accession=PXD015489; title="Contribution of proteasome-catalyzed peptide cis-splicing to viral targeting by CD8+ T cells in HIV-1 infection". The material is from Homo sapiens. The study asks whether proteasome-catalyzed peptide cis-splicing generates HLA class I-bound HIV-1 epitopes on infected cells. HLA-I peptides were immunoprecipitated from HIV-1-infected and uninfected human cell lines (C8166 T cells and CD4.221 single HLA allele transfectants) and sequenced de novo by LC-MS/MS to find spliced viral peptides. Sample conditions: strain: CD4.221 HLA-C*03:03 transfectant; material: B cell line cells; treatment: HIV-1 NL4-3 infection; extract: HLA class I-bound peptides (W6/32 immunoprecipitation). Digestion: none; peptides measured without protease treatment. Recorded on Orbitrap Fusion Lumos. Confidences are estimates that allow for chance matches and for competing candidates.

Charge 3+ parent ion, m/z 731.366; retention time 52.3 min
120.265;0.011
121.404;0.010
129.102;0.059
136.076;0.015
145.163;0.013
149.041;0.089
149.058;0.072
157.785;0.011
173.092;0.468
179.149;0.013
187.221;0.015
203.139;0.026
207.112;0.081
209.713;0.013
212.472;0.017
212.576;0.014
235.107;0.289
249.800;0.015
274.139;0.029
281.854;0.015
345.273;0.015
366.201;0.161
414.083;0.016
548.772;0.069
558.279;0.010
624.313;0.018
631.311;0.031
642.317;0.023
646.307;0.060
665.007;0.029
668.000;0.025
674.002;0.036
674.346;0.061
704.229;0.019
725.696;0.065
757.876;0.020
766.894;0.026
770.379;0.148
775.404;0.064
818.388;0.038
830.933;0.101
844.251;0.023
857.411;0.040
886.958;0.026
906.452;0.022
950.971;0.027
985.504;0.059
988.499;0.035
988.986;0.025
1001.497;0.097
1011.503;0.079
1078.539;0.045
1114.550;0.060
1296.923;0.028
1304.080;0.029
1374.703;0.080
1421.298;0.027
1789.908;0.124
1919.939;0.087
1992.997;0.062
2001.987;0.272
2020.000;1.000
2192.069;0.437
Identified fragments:
y2 173.09
y3 274.14
b9-H2O^2+ 548.77
b5-H2O 624.31
b10^2+ 631.31
b5 642.32
precursor-NH3^3+ 725.70
b13-H2O^2+ 757.88
b13^2+ 766.89
b6 770.38
y8 818.39
b14^2+ 830.93
b7 857.41
b16-H2O^2+ 950.97
b8 985.50
b17-H2O^2+ 1001.50
y10 1078.54
b9 1114.55
b11 1374.70
b15 1789.91
b17-H2O 2001.99
b17 2020.00
precursor 2192.07
Rank 1: ENRELQSKEFLSAKEETPG (prob. 99%)
Theoretical neutral mass: 2191.0757 Da
Intensity explained: 66%
Cleavages seen: 12 of 18
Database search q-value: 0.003
From protein: Equilibrative nucleobase transporter 1 (SLC43A3, Q8NBI5)
Taxon: Homo sapiens
Neutral mass: 2191.076 Da
Residues whose order the peaks leave open: E1-L5, S12-A13, P18-G19